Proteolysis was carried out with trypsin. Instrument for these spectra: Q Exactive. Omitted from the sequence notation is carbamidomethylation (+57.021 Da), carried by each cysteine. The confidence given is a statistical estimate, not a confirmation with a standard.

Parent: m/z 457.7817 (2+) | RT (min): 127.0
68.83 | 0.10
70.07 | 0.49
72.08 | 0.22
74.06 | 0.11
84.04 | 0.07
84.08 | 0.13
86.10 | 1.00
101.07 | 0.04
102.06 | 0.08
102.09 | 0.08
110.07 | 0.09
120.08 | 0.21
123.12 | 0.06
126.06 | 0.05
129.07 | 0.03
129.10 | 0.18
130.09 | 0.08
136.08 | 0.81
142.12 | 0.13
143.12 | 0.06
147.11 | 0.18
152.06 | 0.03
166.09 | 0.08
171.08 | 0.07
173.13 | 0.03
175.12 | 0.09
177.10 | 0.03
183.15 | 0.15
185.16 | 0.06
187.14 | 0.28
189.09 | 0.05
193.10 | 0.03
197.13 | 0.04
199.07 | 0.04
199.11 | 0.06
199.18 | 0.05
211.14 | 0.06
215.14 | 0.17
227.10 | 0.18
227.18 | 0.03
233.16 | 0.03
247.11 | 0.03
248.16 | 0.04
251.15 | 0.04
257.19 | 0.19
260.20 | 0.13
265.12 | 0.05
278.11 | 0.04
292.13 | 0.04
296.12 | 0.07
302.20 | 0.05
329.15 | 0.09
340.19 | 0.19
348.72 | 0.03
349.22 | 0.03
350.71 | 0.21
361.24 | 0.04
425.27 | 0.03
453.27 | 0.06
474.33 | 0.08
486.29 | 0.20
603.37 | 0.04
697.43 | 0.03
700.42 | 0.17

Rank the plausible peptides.
ITPELLTK, secure

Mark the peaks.
70.07 imm P, 74.06 imm T, 84.04 imm E-18, 84.08 imm K-17, 86.10 imm L/I, 102.06 imm E, 129.10 y(1)-18, 130.09 y(1)-17, 147.11 y(1), 187.14 a(2), 197.13 b(2)-18, 215.14 b(2), 248.16 y(2), 340.19 internal PEL, 350.71 y(6)^2, 361.24 y(3), 453.27 internal PELL, 474.33 y(4), 603.37 y(5), 700.42 y(6)

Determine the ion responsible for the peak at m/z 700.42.
The peak at m/z 700.42 comes from y(6), that is, the last 6 residues (PELLTK), charge 1+.

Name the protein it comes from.
hexokinase (hk1, Q7ZUM3), residues 324 to 331.